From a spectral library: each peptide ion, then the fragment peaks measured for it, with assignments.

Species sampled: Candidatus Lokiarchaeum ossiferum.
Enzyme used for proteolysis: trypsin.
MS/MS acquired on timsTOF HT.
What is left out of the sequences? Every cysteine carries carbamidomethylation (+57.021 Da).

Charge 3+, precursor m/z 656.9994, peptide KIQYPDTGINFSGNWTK
370.242[12] [b3]
443.228[6] [b8-18^2+]
444.221[7]
475.495[8]
477.225[17] [y8^2+]
500.276[6]
533.308[22] [b4]
533.317[6]
533.770[13] [y9^2+]
543.287[6]
557.283[10] [b10-17^2+]
557.293[11]
562.276[7] [y10^2+]
566.798[8]
587.012[6]
598.278[21] [internal PDTGIN]
604.288[11] [y11-17^2+]
605.308[39] [y5]
610.354[6]
616.801[6]
638.091[6]
639.314[6]
639.327[13] [b11^2+]
651.003[7] [p-18^3+]
651.327[20] [p-17^3+]
692.334[72] [y6]
718.849[7] [y13^2+]
725.714[6]
759.872[6] [b14-17^2+]
760.115[6]
839.403[48] [y7]
841.407[18]
886.454[8]
903.458[100] [b8]
936.436[7] [y8-17]
937.427[6]
953.447[47] [y8]
954.450[49] [y8 M+1]
1016.547[37] [b9]
1067.538[9]
How sure: 0.99

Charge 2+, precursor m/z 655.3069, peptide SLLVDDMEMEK
197.245[11]
243.132[9]
269.184[10]
288.116[7]
300.180[11]
314.205[25] [b3]
331.190[9]
407.187[10]
443.734[11]
445.190[9]
494.173[10]
512.899[12]
528.861[10]
586.283[9]
599.260[7]
609.289[7]
610.414[7]
624.308[14]
627.301[11]
634.314[7]
646.809[10]
667.278[11] [y5]
721.251[7]
743.352[12]
751.222[8]
754.366[9]
782.296[9] [y6]
824.279[7]
835.350[14]
866.441[14]
867.455[15]
897.335[100] [y7]
897.362[14]
898.352[16]
996.400[91] [y8]
1068.504[51]
1069.523[12]
1109.433[8]
1109.487[50] [y9]
1111.475[14]
How sure: 0.99

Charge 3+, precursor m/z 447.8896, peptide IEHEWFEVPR
239.110[13]
255.147[20] [y2-17]
267.108[37] [internal EH]
270.122[9]
272.174[21] [y2]
295.096[13]
334.671[10]
371.237[55] [y3]
378.142[15]
380.175[13]
380.183[12]
380.193[17] [b3]
385.198[19]
397.157[14]
453.190[10] [internal HEW]
481.206[11]
482.267[34] [y4-18]
491.805[11]
500.281[100] [y4]
500.295[14]
501.276[15]
509.230[10]
509.239[29] [b4]
510.232[11]
566.260[9]
647.349[48] [y5]
647.363[14]
667.317[23] [a5]
695.312[33] [b5]
695.323[11]
701.307[11]
704.373[10]
730.292[13]
833.428[19] [y6]
834.430[23]
843.391[17]
962.476[10] [y7]
963.480[14]
963.498[10]
971.425[20] [b7]
How sure: 0.99

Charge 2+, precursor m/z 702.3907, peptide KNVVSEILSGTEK
307.170[32]
314.219[24] [a3]
325.189[21] [b3-17]
344.217[26]
398.206[26]
441.268[36]
441.278[44] [b4]
443.267[36]
468.198[21]
521.255[91] [y5]
634.356[21]
693.383[63] [p-18^2+]
693.874[100] [p-17^2+]
705.354[17]
705.934[18]
747.424[75] [y7]
749.381[24]
749.405[16]
757.405[32]
770.447[48] [b7]
820.443[27]
821.442[27]
861.488[20]
861.810[38]
876.455[17] [y8]
883.545[28]
963.480[38]
963.497[63] [y9]
1062.553[28]
1062.563[18] [y10]
1062.584[50]
1063.566[67]
1128.620[18] [b11]
1161.635[55] [y11]
1161.654[34]
1203.578[17]
1257.635[25]
1275.686[50] [y12]
1288.625[26]
1506.630[17]
How sure: 0.99